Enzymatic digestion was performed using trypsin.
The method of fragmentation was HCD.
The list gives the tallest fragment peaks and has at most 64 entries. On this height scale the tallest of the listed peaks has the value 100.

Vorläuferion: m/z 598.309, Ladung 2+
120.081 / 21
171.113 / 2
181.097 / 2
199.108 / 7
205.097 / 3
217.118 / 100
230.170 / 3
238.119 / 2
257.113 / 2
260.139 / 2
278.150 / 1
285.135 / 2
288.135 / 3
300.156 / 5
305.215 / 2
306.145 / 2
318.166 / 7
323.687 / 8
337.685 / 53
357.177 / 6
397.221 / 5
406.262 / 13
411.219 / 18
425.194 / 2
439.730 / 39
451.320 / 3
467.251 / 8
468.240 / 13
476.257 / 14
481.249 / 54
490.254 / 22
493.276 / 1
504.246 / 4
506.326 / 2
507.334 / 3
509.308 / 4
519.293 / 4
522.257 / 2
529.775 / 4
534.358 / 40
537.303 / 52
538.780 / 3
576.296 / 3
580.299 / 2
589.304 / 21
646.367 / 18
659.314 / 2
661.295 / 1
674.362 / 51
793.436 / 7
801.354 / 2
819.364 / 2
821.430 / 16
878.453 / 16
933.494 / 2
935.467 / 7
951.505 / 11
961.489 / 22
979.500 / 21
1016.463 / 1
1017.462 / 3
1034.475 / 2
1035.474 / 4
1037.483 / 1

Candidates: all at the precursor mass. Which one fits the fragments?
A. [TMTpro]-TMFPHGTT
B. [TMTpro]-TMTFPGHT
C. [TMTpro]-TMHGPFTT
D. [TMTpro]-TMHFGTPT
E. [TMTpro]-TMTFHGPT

[TMTpro]-TMHFGTPT, listed as D. Count the b and y ions that match: 4 for A, 4 for B, 6 for C, 14 for D and 7 for E.

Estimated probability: 0.99
Ions assigned:
- y2, 217.118
- y3, 318.166
- y5, 522.257
- y6, 659.314
- b1, 406.262
- b2, 537.303
- b3, 674.362
- b4, 821.430
- b4++, 411.219
- b5, 878.453
- b5++, 439.730
- b6, 979.500
- b6++, 490.254
- b7++, 538.780
- y2-H2O, 199.108
- y3-H2O, 300.156
- y4-H2O, 357.177
- y5-H2O, 504.246
- b2-H2O, 519.293
- b6-H2O, 961.489
- b6-H2O++, 481.249
- b7-H2O++, 529.775
- a2, 509.308
- a3, 646.367
- a4, 793.436
- a6, 951.505
- parent-H2O++, 589.304
- FG internal, 205.097
- HF internal, 285.135
- FGT-H2O internal, 288.135
- FGT internal, 306.145
- F immonium, 120.081
- whole tag, 305.215